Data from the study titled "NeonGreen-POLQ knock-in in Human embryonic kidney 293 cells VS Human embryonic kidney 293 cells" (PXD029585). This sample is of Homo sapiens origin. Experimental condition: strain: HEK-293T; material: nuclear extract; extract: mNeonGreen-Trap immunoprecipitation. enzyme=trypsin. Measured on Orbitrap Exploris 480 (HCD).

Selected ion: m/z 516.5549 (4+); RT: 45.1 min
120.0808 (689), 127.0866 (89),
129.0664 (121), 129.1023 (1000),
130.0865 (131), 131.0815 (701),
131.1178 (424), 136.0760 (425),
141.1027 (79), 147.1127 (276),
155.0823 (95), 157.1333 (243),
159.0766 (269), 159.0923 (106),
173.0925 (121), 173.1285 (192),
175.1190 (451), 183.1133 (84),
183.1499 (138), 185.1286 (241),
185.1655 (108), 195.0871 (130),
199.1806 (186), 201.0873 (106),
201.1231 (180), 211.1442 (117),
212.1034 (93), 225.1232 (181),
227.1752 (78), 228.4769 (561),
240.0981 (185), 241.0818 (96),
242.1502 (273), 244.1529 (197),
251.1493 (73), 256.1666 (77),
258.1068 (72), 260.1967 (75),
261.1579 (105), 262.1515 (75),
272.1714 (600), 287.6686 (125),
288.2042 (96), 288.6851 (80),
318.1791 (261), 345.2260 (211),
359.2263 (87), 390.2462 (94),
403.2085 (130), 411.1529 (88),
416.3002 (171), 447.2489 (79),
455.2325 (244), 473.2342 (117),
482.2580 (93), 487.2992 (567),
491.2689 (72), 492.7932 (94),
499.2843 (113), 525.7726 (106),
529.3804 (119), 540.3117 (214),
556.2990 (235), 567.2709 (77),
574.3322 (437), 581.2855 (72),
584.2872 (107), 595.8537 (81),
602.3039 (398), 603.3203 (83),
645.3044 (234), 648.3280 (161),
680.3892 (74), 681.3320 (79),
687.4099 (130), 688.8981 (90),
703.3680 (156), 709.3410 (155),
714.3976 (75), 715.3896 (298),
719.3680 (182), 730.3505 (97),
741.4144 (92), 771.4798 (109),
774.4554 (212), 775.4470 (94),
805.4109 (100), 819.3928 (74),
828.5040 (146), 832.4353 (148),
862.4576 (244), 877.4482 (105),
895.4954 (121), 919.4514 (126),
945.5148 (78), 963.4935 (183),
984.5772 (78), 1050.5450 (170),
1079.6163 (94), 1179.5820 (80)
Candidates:
* LAALKRPDDVPLSLSPSKR, probability 0.99
Modified residues: none
Precursor mass error: +0.3 ppm
Bonds covered: 9 of 18
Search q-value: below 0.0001
Protein match: Leucine-rich repeat and WD repeat-containing protein 1 (LRWD1, Q9UFC0)
Location: 229-247
Fragment annotation: 157.1333 is a_2, 175.1190 is y_1, 185.1286 is b_2, 244.1529 is y_4 2+, 256.1666 is b_3, 287.6686 is y_5 2+, 390.2462 is y_3, 482.2580 is b_9-NH3 2+, 487.2992 is y_4, 492.7932 is y_9 2+, 540.3117 is b_10 2+, 574.3322 is y_5, 680.3892 is b_13-NH3 2+, 687.4099 is y_6, 688.8981 is b_13 2+, 774.4554 is y_7, 984.5772 is y_9, 1079.6163 is b_10
Another precursor seems to contribute: LQQESTFLFHGNK, 3+, precursor 516.93. Ions: 147.1127 is y_1, 242.1502 is b_2, 261.1579 is y_2, 318.1791 is y_3, 455.2325 is y_4, 602.3039 is y_5, 715.3896 is y_6, 862.4576 is y_7, 1179.5820 is y_10